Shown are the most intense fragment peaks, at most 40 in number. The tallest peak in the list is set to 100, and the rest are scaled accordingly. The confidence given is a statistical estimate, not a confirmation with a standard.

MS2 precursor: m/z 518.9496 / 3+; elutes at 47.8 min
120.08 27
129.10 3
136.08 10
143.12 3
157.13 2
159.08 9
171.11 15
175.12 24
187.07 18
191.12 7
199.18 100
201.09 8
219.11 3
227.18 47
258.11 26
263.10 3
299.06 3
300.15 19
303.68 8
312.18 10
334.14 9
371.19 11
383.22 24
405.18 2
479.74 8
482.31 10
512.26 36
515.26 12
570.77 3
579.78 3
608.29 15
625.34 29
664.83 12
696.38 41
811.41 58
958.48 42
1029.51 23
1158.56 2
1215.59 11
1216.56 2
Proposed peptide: LLLGEAFDALEAHR, probability 99%
Mods: none; Elemental formula: C70H111N19O21; Monoisotopic mass: 1553.8202 Da; Mass error: +4.4 ppm; Bond coverage: 12 of 13; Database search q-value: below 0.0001; Observed mass: 1553.827 Da; Order not shown by the fragments: none
Peak assignments: immonium F 120.08, int. LG-CO 143.12, int. GE-CO 159.08, int. LG 171.11, y1 175.12, int. GE 187.07, int. AF-CO 191.12, a2 199.18, int. EA 201.09, int. AF 219.11, b2 227.18, int. GEA 258.11, int. FD 263.10, int. LGE 300.15, y2 312.18, int. AFD 334.14, int. LGEA 371.19, y3 383.22, int. GEAF 405.18, y8²⁺ 479.74, y4 512.26, y9²⁺ 515.26, y10-H2O²⁺ 570.77, y10²⁺ 579.78, y11²⁺ 608.29, y5 625.34, y12²⁺ 664.83, y6 696.38, y7 811.41, y8 958.48, y9 1029.51, y10 1158.56, y11 1215.59

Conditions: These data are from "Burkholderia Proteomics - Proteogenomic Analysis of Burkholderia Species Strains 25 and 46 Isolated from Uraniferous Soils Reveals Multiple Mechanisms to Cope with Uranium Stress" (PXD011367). Sample species: Burkholderia sp. H5.7(2011). Conditions of this sample: strain: SRS-46; genome: SAMN08567954; material: cells; treatment: untreated (no uranium); dose: 0 µM uranium; time: 1 day; medium: 4 M medium with 0.04% yeast extract. The protein sample was treated with trypsin for digestion. Data acquired on Q Exactive.